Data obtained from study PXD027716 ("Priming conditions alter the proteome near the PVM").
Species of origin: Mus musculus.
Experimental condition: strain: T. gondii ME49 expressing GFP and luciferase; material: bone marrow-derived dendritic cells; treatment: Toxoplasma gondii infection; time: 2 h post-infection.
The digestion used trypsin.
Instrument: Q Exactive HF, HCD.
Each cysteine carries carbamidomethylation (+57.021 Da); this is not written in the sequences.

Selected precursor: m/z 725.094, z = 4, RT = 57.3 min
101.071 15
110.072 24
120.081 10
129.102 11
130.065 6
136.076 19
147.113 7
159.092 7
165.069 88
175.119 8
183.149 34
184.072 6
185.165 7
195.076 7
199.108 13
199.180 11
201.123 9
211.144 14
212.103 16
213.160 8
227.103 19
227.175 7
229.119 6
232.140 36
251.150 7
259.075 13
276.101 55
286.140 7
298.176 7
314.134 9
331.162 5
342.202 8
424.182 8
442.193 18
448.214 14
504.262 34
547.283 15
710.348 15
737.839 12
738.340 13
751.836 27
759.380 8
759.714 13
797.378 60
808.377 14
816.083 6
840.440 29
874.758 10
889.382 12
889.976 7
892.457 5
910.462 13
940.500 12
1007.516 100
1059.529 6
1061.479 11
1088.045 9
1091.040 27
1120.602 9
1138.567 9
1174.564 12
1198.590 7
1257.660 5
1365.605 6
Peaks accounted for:
175.119 → y1
232.140 → y2
448.214 → y4
547.283 → y5
710.348 → y6
797.378 → y7
910.462 → y8
1007.516 → y9
504.262 → y9^2
1120.602 → y10
1257.660 → y11
1091.040 → y19^2
1198.590 → y21^2
874.758 → y23^3
276.101 → b2
889.382 → b15^2
892.457 → y8-H2O
212.103 → b2-CH4SO
259.075 → b2-NH3
183.149 → internal-IP-CO
199.108 → internal-PE-CO
201.123 → internal-IS
211.144 → internal-IP
227.103 → internal-PE
251.150 → internal-HL
298.176 → internal-PIS
314.134 → internal-PES
442.193 → internal-QPES
101.071 → immonium Q
110.072 → immonium H
136.076 → immonium Y
159.092 → immonium W
Candidates:
* M(+15.99)QPESQPSDTSHLWHIPISYVTDGR, 0.99
Molecular formula: C126H189N35O42S; Share of listed intensity explained: 62%; Cleavages seen: 13 of 24; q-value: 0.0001; Source protein: Leucyl-cystinyl aminopeptidase (Lnpep, Q8C129); Residues: 639-663